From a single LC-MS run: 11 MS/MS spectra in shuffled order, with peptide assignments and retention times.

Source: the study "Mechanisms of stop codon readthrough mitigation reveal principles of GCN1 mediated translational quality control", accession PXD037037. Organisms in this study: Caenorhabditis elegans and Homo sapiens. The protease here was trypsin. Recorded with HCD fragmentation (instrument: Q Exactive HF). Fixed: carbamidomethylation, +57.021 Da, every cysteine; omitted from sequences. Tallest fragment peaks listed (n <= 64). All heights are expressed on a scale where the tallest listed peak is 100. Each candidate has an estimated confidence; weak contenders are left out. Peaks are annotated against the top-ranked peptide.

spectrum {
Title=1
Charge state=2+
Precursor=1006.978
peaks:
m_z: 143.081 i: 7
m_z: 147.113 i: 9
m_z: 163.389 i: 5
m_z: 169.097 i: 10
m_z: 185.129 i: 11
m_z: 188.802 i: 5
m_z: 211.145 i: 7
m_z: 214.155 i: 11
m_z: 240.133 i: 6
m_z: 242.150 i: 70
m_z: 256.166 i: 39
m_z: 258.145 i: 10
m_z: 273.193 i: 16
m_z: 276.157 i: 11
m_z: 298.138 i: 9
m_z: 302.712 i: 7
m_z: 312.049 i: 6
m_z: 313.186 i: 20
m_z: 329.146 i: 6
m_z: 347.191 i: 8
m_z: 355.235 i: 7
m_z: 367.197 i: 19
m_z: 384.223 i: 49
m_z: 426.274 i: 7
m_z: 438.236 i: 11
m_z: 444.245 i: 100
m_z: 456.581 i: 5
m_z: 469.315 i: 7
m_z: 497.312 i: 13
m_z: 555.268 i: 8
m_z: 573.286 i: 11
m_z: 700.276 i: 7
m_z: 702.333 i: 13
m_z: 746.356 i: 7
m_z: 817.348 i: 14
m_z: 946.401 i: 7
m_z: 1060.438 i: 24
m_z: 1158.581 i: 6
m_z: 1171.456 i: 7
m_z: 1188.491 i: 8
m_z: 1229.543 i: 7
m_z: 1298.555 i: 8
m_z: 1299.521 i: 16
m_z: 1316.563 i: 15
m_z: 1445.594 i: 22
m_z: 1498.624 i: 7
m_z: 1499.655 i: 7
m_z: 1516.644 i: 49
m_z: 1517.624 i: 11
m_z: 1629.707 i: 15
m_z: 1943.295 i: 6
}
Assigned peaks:
- 147.113: y1
- 276.157: y2
- 347.191: y3
- 444.245: y4
- 573.286: y5
- 702.333: y6
- 817.348: y7
- 946.401: y8
- 1060.438: y9
- 1188.491: y10
- 1316.563: y11
- 1445.594: y12
- 1516.644: y13
- 1629.707: y14
- 143.081: b2
- 256.166: b3
- 384.223: b4
- 497.312: b5
- 258.145: y2-H2O
- 555.268: y5-H2O
- 1171.456: y10-NH3
- 1298.555: y11-H2O
- 1299.521: y11-NH3
- 1498.624: y13-H2O
- 367.197: b4-NH3
- 469.315: a5
- 169.097: internal-PA
- 185.129: internal-AL
- 214.155: internal-LQ-CO
- 242.150: internal-LQ
- 298.138: internal-EPA
- 313.186: internal-ALQ
- 329.146: internal-AEQ
- 355.235: internal-LQI
- 426.274: internal-ALQI
Call: AALQIAEQQNEDEEPAEK
P(correct): 0.99
Eluted at 66.9 min

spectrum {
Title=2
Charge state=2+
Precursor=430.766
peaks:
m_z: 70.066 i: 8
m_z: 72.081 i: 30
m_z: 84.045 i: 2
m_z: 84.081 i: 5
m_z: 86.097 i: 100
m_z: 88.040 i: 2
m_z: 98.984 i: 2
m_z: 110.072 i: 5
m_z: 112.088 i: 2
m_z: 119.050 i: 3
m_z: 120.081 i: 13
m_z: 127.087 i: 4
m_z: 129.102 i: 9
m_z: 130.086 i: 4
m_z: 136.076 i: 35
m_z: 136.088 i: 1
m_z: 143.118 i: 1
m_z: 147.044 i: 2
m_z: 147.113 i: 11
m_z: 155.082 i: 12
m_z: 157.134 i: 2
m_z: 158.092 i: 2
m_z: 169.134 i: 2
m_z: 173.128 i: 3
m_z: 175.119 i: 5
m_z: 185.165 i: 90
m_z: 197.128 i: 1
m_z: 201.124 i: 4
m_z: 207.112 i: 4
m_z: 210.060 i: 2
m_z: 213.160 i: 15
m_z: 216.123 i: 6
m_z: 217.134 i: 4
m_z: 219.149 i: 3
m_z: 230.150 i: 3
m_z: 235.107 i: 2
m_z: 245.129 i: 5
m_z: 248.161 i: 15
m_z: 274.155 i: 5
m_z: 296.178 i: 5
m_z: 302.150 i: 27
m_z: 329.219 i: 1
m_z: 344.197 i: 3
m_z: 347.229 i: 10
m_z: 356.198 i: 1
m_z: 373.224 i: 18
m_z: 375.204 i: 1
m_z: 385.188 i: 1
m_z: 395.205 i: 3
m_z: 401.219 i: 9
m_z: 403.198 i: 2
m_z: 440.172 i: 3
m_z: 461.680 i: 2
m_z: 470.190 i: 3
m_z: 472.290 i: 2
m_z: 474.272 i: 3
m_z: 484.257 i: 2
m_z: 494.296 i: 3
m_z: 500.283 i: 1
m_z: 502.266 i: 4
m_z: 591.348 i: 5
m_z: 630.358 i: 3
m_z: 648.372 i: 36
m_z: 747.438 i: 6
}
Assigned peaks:
- 147.113: y1
- 248.161: y2
- 347.229: y3
- 494.296: y4
- 591.348: y5
- 296.178: y5²⁺
- 648.372: y6
- 747.438: y7
- 213.160: b2
- 129.102: y1-H2O
- 130.086: y1-NH3
- 230.150: y2-H2O
- 329.219: y3-H2O
- 630.358: y6-H2O
- 185.165: a2
- 127.087: internal-GP-CO
- 155.082: internal-GP
- 173.128: internal-VT-CO
- 201.124: internal-VT
- 217.134: internal-PF-CO
- 245.129: internal-PF
- 302.150: internal-GPF
- 344.197: internal-PFV
- 401.219: internal-VGPF
- 70.066: imm(P)
- 72.081: imm(V)
- 84.081: imm(K-NH3)
- 86.097: imm(L/I)
- 120.081: imm(F)
Call: LVGPFVTK
P(correct): 0.99
Eluted at 78.4 min

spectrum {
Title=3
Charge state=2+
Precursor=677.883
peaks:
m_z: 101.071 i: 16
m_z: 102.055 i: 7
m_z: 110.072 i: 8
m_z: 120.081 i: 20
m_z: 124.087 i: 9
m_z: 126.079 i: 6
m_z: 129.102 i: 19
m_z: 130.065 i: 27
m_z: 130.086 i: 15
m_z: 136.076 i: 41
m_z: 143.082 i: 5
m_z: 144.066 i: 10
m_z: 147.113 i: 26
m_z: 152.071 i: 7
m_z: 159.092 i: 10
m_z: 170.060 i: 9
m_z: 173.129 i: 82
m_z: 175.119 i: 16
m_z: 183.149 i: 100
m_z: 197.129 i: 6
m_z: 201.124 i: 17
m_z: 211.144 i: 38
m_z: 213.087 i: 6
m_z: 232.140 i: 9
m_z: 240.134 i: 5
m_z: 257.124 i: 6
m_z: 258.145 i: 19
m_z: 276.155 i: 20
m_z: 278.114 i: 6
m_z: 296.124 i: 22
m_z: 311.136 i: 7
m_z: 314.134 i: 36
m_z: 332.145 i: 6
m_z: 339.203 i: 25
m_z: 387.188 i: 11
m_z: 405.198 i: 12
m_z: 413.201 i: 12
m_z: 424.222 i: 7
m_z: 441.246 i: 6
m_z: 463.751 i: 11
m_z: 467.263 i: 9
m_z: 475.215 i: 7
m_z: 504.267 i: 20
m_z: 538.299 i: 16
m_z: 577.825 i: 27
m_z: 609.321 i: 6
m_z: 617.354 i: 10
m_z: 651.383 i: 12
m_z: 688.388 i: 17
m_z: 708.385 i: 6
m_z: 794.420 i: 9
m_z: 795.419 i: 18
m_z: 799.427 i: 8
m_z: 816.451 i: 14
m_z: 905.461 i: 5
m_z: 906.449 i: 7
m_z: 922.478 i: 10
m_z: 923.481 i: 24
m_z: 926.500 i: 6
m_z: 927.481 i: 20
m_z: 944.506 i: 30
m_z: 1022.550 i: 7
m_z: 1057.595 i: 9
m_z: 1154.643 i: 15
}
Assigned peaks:
- 147.113: y1
- 276.155: y2
- 405.198: y3
- 504.267: y4
- 617.354: y5
- 688.388: y6
- 816.451: y7
- 944.506: y8
- 1057.595: y9
- 1154.643: y10
- 577.825: y10²⁺
- 201.124: b2
- 129.102: y1-H2O
- 130.086: y1-NH3
- 258.145: y2-H2O
- 387.188: y3-H2O
- 799.427: y7-NH3
- 926.500: y8-H2O
- 927.481: y8-NH3
- 463.751: y8-H2O²⁺
- 173.129: a2
- 339.203: internal-PIQ
- 441.246: internal-IQQA
- 467.263: internal-PIQQ
- 538.299: internal-PIQQA
- 651.383: internal-PIQQAI
- 101.071: imm(Q)
- 102.055: imm(E)
Call: SIPIQQAIVEEK
P(correct): 0.99
Eluted at 95.5 min

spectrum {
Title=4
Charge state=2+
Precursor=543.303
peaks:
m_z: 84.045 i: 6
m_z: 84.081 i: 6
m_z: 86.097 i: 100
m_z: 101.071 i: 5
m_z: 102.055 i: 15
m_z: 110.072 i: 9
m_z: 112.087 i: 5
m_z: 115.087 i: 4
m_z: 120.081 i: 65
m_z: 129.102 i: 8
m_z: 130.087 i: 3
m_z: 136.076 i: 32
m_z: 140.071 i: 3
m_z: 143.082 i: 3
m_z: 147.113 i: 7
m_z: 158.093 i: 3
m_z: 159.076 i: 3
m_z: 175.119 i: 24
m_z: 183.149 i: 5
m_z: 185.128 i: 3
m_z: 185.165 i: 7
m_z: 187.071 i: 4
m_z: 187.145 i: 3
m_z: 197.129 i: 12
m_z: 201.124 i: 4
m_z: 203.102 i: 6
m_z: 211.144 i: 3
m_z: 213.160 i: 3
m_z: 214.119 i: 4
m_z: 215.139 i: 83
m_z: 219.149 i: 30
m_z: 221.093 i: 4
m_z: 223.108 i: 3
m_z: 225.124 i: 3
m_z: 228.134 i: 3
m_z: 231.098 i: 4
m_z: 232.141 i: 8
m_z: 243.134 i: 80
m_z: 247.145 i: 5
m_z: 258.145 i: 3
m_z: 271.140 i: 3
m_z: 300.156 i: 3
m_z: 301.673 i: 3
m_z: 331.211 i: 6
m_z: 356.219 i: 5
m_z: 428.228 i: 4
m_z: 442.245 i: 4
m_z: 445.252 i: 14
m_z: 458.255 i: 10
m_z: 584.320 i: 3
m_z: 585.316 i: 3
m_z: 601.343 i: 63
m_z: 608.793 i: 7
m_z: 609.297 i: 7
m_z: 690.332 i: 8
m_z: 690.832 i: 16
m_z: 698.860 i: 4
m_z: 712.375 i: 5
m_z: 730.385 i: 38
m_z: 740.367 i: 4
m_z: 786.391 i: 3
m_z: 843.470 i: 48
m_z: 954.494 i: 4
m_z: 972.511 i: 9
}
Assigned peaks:
- 175.119: y1
- 232.141: y2
- 331.211: y3
- 445.252: y4
- 601.343: y6
- 730.385: y7
- 843.470: y8
- 972.511: y9
- 243.134: b2
- 356.219: b3
- 158.093: y1-NH3
- 428.228: y4-NH3
- 584.320: y6-NH3
- 712.375: y7-H2O
- 954.494: y9-H2O
- 225.124: b2-H2O
- 215.139: a2
- 159.076: internal-EG-CO
- 187.071: internal-EG
- 214.119: internal-VN
- 271.140: internal-GVN
- 300.156: internal-LEG
- 84.045: imm(E-H2O)
- 86.097: imm(L/I)
- 102.055: imm(E)
- 112.087: imm(R-NH3)
Call: LELEGVNVGR
P(correct): 0.99
Eluted at 91.6 min

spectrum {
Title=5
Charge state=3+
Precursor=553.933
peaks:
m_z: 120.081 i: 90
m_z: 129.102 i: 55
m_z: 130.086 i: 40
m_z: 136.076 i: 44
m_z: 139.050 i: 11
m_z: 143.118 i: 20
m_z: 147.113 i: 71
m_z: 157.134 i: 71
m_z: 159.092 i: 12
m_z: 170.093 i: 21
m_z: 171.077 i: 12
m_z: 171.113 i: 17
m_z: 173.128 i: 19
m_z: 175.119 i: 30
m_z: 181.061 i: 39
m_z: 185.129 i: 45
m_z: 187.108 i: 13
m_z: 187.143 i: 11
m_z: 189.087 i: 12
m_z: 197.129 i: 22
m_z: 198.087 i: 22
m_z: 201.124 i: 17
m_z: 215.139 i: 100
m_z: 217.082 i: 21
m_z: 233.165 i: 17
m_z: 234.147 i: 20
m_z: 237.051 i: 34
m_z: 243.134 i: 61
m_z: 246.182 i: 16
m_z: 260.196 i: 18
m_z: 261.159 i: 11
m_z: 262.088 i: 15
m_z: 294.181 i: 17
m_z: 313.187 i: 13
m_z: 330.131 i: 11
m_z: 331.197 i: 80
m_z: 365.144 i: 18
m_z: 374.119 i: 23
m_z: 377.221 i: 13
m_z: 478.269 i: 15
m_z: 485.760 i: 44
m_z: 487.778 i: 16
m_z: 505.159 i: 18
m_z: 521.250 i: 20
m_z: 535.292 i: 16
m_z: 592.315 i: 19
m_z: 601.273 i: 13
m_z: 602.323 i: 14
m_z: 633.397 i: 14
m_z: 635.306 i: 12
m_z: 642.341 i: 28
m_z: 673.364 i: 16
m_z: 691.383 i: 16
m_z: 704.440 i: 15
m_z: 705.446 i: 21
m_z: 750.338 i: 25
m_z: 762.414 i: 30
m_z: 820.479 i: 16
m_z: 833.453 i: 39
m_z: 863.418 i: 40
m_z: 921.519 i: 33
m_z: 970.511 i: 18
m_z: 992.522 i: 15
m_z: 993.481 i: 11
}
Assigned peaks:
- 147.113: y1
- 234.147: y2
- 331.197: y3
- 478.269: y4
- 592.315: y5
- 691.383: y6
- 762.414: y7
- 833.453: y8
- 970.511: y9
- 485.760: y9²⁺
- 535.292: y10²⁺
- 642.341: y12²⁺
- 262.088: b2
- 129.102: y1-H2O
- 130.086: y1-NH3
- 313.187: y3-H2O
- 673.364: y6-H2O
- 198.087: b2-CH4SO
- 330.131: internal-DDV
- 120.081: imm(F)
Call: NM[Oxidation]DDVVHAAVNFPSK
P(correct): 0.99
Eluted at 84.3 min

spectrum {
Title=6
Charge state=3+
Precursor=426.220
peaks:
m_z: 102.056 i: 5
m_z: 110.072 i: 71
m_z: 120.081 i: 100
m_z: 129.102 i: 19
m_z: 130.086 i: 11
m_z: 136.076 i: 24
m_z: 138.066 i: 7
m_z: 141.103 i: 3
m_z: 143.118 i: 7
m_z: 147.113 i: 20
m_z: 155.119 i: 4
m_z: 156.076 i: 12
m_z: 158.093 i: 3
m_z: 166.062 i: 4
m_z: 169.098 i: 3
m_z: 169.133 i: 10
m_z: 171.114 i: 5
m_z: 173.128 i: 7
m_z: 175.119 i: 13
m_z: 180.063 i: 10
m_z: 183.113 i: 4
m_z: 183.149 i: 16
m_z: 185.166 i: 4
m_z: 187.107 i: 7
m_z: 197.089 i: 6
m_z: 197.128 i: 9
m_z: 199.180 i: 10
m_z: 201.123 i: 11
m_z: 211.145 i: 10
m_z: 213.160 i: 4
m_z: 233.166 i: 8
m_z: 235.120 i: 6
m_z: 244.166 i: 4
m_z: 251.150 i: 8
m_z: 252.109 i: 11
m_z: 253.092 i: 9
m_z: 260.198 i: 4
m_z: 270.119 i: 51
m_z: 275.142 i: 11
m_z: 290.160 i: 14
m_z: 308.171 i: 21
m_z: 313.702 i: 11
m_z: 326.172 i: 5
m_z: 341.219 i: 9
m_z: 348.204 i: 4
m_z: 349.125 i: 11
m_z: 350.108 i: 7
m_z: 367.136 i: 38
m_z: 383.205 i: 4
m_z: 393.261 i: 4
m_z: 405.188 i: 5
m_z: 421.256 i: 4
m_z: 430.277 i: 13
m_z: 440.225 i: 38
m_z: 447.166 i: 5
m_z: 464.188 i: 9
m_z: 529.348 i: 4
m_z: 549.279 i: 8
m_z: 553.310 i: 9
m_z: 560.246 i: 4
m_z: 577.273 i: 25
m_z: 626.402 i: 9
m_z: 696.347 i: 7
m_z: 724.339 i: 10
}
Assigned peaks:
- 270.119: y2
- 383.205: y3
- 440.225: y4
- 553.310: y5
- 367.136: b3
- 464.188: b4
- 577.273: b5
- 724.339: b6
- 252.109: y2-H2O
- 253.092: y2-NH3
- 349.125: b3-H2O
- 350.108: b3-NH3
- 447.166: b4-NH3
- 560.246: b5-NH3
- 549.279: a5
- 696.347: a6
- 143.118: internal-IG-CO
- 171.114: internal-IG
- 183.149: internal-PL-CO
- 211.145: internal-PL
- 235.120: internal-HP
- 251.150: internal-IH
- 308.171: internal-GIH
- 348.204: internal-HPL
- 421.256: internal-IGIH
- 110.072: imm(H)
- 120.081: imm(F)
Call: DNHPLFIGIHN
P(correct): 0.99
Eluted at 93.7 min

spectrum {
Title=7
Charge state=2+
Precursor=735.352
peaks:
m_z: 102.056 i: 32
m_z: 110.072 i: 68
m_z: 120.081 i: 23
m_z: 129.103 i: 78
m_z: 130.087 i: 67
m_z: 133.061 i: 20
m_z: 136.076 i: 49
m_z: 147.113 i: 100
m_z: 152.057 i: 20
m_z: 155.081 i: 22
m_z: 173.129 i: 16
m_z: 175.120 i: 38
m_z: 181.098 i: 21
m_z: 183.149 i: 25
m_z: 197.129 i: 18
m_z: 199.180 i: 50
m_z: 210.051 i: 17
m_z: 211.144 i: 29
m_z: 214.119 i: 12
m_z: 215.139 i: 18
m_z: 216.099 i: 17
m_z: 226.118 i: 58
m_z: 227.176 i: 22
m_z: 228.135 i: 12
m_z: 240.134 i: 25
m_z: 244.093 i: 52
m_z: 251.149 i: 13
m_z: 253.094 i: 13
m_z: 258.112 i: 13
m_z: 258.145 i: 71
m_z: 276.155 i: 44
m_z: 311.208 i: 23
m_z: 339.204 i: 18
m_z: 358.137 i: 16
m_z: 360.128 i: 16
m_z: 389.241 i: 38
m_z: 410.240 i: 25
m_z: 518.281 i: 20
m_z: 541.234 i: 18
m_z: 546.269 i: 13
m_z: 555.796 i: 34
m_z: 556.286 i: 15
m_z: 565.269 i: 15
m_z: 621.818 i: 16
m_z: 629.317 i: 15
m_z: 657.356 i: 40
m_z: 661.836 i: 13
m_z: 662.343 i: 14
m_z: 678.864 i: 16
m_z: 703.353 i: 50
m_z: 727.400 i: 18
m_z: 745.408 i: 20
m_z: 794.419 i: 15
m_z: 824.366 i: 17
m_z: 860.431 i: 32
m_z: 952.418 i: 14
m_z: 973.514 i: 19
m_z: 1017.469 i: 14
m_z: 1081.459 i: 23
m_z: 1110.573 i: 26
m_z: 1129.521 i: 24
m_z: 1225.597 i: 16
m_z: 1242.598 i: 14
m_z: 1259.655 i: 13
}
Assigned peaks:
- 147.113: y1
- 276.155: y2
- 389.241: y3
- 518.281: y4
- 745.408: y6
- 860.431: y7
- 973.514: y8
- 1110.573: y9
- 555.796: y9²⁺
- 1225.597: y10
- 661.836: y11²⁺
- 360.128: b3
- 824.366: b7
- 952.418: b8
- 1081.459: b9
- 541.234: b9²⁺
- 129.103: y1-H2O
- 130.087: y1-NH3
- 258.145: y2-H2O
- 629.317: y5-NH3
- 727.400: y6-H2O
- 181.098: b2-CH4SO
- 546.269: b5-CH4SO
- 1017.469: b9-CH4SO
- 703.353: precursor-CH4SO²⁺
- 102.056: imm(E)
- 110.072: imm(H)
- 662.343: y11²⁺ 13C
Call: M[Oxidation]PDHLDVQELEK
P(correct): 0.99
Eluted at 69.9 min

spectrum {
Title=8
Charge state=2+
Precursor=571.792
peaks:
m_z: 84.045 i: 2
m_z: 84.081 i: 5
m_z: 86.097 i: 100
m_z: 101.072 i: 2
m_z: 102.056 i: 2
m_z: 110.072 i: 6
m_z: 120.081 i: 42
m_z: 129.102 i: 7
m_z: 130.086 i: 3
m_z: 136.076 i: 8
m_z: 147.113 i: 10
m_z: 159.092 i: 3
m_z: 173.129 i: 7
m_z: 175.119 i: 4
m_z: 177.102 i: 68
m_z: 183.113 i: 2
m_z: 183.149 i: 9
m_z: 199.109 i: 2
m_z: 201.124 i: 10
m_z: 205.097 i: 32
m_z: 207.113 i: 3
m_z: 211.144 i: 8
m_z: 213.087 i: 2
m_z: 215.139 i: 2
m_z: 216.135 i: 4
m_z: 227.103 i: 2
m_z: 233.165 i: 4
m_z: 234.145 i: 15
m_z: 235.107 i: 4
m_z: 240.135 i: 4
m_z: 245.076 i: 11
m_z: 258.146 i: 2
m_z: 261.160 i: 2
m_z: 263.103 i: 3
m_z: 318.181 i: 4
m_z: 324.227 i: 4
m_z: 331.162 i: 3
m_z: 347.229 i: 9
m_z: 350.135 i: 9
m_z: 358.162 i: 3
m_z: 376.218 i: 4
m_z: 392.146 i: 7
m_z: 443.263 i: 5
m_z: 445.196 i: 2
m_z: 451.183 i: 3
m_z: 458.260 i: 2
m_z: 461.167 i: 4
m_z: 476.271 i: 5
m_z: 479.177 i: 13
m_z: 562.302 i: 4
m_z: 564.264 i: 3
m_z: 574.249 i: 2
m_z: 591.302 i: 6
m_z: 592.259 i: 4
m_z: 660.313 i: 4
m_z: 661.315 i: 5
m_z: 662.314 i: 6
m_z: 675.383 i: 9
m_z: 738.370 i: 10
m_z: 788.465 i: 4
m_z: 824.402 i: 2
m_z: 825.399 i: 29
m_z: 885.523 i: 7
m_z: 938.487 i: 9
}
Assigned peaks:
- 147.113: y1
- 234.145: y2
- 347.229: y3
- 476.271: y4
- 591.302: y5
- 738.370: y6
- 825.399: y7
- 938.487: y8
- 205.097: b2
- 318.181: b3
- 129.102: y1-H2O
- 130.086: y1-NH3
- 216.135: y2-H2O
- 458.260: y4-H2O
- 177.102: a2
- 173.129: internal-LS-CO
- 183.113: internal-LS-H2O
- 201.124: internal-LS
- 207.113: internal-SF-CO
- 233.165: internal-FL-CO
- 235.107: internal-SF
- 245.076: internal-DE
- 261.160: internal-FL
- 263.103: internal-FD
- 350.135: internal-SFD
- 358.162: internal-DEI
- 392.146: internal-FDE
- 445.196: internal-DEIS
- 479.177: internal-SFDE
- 84.045: imm(E-H2O)
- 84.081: imm(K-NH3)
- 86.097: imm(L/I)
- 102.056: imm(E)
- 120.081: imm(F)
Call: GFLSFDEISK
P(correct): 0.99
Eluted at 125.7 min

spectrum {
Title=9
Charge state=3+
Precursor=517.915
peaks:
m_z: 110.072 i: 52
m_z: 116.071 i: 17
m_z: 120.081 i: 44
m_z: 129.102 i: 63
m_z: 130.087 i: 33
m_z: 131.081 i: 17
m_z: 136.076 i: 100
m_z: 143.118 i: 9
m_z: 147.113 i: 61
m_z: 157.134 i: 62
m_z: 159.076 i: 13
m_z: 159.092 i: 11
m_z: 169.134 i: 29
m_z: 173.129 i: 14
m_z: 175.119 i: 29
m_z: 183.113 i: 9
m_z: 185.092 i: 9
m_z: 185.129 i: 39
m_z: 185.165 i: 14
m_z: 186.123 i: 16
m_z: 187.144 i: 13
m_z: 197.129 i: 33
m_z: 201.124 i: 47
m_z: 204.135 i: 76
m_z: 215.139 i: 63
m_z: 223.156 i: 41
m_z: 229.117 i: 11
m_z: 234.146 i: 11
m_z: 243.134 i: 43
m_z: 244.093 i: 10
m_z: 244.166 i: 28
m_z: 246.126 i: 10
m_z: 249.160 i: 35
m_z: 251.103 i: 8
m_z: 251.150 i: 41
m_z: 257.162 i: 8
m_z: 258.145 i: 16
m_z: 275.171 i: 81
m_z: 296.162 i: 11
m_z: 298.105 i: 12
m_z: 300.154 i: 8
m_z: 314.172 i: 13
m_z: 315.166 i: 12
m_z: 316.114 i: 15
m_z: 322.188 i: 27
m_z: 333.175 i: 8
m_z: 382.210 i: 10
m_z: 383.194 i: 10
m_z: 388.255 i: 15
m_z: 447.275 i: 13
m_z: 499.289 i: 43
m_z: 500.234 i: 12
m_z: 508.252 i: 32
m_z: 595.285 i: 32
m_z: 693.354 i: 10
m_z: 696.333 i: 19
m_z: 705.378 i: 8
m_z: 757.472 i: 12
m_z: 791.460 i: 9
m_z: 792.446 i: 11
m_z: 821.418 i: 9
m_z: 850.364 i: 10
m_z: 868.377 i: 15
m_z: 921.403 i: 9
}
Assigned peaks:
- 175.119: y1
- 322.188: y2
- 508.252: y4
- 595.285: y5
- 696.333: y6
- 868.377: y8
- 185.129: b2
- 314.172: b3
- 500.234: b5
- 850.364: y8-H2O
- 921.403: y9-H2O
- 296.162: b3-H2O
- 157.134: a2
- 244.093: internal-AGD
- 298.105: internal-EAD-H2O
- 300.154: internal-ADI
- 316.114: internal-EAD
- 120.081: imm(F)
Call: ALEADIAGDTSGEFR
P(correct): 0.99
Eluted at 95.0 min

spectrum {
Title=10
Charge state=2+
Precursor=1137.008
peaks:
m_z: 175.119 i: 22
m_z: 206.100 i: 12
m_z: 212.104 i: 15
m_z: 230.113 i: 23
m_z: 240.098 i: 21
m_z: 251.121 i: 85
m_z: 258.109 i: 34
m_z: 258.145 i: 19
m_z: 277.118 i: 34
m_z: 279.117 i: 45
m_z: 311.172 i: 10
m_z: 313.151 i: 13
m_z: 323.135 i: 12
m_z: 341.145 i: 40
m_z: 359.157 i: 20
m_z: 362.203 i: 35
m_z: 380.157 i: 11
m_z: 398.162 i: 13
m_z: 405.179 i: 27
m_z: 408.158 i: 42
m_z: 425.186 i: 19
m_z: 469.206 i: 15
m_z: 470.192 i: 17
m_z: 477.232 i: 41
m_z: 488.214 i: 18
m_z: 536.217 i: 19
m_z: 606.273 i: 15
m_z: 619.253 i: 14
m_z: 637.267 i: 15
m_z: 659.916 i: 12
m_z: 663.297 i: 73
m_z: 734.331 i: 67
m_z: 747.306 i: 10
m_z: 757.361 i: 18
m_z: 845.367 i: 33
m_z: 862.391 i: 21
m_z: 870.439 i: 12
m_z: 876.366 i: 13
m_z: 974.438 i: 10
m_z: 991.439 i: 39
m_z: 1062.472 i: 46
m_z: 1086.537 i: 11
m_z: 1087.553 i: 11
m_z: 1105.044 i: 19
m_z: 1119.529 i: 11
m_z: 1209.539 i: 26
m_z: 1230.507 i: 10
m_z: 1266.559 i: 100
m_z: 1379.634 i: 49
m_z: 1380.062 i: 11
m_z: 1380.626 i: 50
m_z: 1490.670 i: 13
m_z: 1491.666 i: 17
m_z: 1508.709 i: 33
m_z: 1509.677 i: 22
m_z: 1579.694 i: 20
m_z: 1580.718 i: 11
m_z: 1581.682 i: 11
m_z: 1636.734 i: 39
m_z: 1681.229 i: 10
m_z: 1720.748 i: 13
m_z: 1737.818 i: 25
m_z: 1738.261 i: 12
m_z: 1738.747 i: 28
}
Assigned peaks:
- 362.203: y3
- 477.232: y4
- 606.273: y5
- 663.297: y6
- 734.331: y7
- 862.391: y8
- 991.439: y9
- 1062.472: y10
- 1209.539: y11
- 1266.559: y12
- 1379.634: y13
- 1636.734: y16
- 279.117: b2
- 408.158: b3
- 536.217: b4
- 637.267: b5
- 258.145: y2-NH3
- 845.367: y8-NH3
- 1490.670: y14-H2O
- 1491.666: y14-NH3
- 1720.748: y17-NH3
- 619.253: b5-H2O
- 747.306: b7-H2O
- 876.366: b8-H2O
- 251.121: a2
- 212.104: internal-QT-H2O
- 230.113: internal-QT
- 240.098: internal-EQ-H2O
- 258.109: internal-EQ
- 277.118: internal-FE
- 341.145: internal-EQT-H2O
- 359.157: internal-EQT
- 405.179: internal-FEQ
- 1380.626: y13 13C
Call: MFEQTGAELGFAEQAGEDSQK
P(correct): 0.99
Eluted at 114.2 min

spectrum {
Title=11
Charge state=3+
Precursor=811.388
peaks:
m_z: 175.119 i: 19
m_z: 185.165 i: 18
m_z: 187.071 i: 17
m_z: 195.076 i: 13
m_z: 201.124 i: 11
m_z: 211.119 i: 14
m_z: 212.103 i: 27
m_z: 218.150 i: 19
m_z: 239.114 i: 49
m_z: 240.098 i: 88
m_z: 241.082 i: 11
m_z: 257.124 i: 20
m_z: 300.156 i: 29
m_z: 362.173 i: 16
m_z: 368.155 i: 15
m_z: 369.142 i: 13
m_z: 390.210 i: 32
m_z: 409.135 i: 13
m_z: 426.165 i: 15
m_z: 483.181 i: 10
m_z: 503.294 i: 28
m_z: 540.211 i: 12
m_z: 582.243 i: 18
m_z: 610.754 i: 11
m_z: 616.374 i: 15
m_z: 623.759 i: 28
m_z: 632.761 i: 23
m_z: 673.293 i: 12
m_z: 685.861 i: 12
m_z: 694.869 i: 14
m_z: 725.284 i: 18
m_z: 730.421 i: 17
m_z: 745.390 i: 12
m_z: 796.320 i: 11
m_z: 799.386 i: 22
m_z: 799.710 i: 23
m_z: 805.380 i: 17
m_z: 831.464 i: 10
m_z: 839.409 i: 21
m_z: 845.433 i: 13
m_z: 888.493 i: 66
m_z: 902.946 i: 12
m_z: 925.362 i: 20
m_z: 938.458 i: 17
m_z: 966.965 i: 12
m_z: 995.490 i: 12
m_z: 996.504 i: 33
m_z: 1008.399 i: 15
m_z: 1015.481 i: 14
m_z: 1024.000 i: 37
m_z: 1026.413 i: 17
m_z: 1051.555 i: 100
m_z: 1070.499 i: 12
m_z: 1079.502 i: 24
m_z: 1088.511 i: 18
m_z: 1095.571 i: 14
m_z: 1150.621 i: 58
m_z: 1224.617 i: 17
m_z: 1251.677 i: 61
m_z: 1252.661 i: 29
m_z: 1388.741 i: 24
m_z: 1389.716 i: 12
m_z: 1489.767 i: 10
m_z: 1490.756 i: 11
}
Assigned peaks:
- 175.119: y1
- 390.210: y3
- 503.294: y4
- 616.374: y5
- 730.421: y6
- 831.464: y7
- 888.493: y8
- 1051.555: y9
- 1150.621: y10
- 1251.677: y11
- 1388.741: y12
- 694.869: y12²⁺
- 1489.767: y13
- 745.390: y13²⁺
- 845.433: y15²⁺
- 902.946: y16²⁺
- 938.458: y17²⁺
- 966.965: y18²⁺
- 995.490: y19²⁺
- 1024.000: y20²⁺
- 1088.511: y21²⁺
- 257.124: b2
- 685.861: y12-H2O²⁺
- 1015.481: y20-NH3²⁺
- 1079.502: y21-H2O²⁺
- 239.114: b2-H2O
- 240.098: b2-NH3
- 368.155: b3-H2O
- 369.142: b3-NH3
- 426.165: b4-NH3
- 483.181: b5-NH3
- 540.211: b6-NH3
- 725.284: b8-H2O
- 796.320: b9-H2O
- 925.362: b10-H2O
- 1026.413: b11-H2O
- 582.243: b12-H2O²⁺
- 632.761: b13-H2O²⁺
- 805.380: precursor-H2O³⁺
- 187.071: internal-EG
- 201.124: internal-TV
Call: QQEGGGADAETHTVYGTNLITNR
P(correct): 0.99
Eluted at 81.4 min